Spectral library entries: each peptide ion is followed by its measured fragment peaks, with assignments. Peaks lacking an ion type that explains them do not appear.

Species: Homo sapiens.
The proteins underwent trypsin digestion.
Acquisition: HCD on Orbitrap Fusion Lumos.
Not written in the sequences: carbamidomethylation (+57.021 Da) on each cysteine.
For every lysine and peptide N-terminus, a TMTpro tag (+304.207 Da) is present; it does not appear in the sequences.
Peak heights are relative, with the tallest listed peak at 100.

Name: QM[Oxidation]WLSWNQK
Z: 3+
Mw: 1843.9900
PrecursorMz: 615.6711
mass: [159.092,246.124,274.119,281.680,301.130,305.215,405.278,431.741,433.273,451.321,516.311,561.369,562.353,579.379,580.309,676.395,693.422,702.390,738.393,766.388,815.473,851.476,862.473,879.474,902.505,948.493,966.514]
abundance: [100,11,10,4,3,11,3,4,34,55,12,4,15,30,80,19,40,10,13,46,13,5,7,20,11,16,24]
ann: ["Imm-W","internal SW-CO","internal SW","y2-NH3++","internal WN","tag ion","a1+","y4-NH3++","b1+","y1+","b2-CH4SO+","y2-H2O+","y2-NH3+","y2+","b2+","y3-NH3+","y3+","b3-CH4SO+","a3+","b3+","b4-CH4SO+","a4+","y4-NH3+","b4+","b5-CH4SO+","b5-H2O+","b5+"]
Reliability: very strong, 99%

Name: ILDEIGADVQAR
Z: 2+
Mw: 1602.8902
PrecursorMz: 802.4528
mass: [175.119,244.093,246.156,305.214,343.161,357.188,374.214,390.304,418.299,473.283,531.383,571.283,588.309,646.410,659.347,716.368,747.460,775.452,793.447,829.452,888.536,940.486,945.557,958.495,1016.595,1073.521,1131.621,1186.605,1230.689,1358.750]
abundance: [20,4,4,18,3,4,4,20,50,100,14,3,7,33,3,17,4,33,10,25,16,6,7,71,9,23,38,58,6,5]
ann: ["y1+","internal GAD","y2+","tag ion","internal DVQ","y3-NH3+","y3+","a1+","b1+","y4+","b2+","y5-NH3+","y5+","b3+","y6+","y7+","a4+","b4+","prec-H2O++","y8+","b5+","y9-H2O+","b6+","y9+","b7+","y10+","b8+","y11+","b9+","b10+"]
Reliability: very strong, 99%